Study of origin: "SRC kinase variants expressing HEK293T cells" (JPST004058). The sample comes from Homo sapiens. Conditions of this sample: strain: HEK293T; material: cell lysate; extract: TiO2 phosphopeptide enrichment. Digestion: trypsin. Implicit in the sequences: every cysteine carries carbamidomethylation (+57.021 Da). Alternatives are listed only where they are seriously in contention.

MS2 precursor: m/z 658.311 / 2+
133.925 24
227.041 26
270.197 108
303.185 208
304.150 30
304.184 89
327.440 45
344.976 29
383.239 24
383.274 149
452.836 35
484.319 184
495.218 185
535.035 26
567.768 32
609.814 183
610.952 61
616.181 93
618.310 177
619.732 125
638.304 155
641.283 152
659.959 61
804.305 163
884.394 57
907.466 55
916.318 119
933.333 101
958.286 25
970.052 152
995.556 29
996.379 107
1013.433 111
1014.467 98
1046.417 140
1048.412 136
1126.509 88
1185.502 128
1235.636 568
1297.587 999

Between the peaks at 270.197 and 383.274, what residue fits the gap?
Observed 113.077, residue mass 113.084, matched to leucine or isoleucine (L/I).

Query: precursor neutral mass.
1314.607 Da; that is (m/z − 1.00728) times 2.

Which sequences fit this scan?
LRLEEY(ph)EQR
Certainty: almost certain, 99%

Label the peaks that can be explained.
270.20 (b2), 383.27 (b3), 804.31 (y5), 884.39 (b6), 916.32 (y6-NH3), 933.33 (y6), 1013.43 (b7), 1046.42 (y7), 1185.50 (y8-NH3)

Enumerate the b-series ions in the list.
b2, b3, b6 and b7.